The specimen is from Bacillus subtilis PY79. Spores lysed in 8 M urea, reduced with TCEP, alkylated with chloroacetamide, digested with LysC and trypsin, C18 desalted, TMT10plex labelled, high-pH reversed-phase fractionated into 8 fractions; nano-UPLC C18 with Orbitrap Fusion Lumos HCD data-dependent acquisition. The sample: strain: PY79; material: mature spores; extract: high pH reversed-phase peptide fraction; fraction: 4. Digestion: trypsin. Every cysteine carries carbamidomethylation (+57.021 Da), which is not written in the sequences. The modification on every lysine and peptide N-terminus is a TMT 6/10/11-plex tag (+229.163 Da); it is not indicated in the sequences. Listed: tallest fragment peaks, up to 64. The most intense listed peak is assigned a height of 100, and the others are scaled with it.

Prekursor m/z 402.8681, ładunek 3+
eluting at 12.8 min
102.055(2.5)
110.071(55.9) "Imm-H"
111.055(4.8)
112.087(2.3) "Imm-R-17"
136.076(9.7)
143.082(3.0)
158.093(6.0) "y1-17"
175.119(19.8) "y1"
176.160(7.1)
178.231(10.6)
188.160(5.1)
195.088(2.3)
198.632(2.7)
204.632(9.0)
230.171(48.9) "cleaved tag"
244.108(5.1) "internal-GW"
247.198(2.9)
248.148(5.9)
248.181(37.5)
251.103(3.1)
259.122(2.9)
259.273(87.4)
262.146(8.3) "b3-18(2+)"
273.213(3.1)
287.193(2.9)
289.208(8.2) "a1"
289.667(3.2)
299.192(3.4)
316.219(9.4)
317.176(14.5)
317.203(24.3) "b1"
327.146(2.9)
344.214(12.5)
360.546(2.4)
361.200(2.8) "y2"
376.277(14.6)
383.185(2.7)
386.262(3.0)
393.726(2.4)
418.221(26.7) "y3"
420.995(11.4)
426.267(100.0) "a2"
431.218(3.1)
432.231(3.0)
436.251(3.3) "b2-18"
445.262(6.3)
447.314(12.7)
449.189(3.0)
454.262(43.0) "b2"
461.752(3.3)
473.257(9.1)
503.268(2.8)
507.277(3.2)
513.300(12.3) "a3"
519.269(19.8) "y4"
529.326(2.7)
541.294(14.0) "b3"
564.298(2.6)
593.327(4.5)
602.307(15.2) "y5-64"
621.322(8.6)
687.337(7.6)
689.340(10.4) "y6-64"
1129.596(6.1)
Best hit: SHSM[+15.9949]TGWR
Estimated confidence: 99%
Modifications: oxidation on M4 | Precursor error: +0.9 ppm | Intensity explained: 54% | Backbone bonds with an ion: 7 of 7 | Observed mass: 1205.582 Da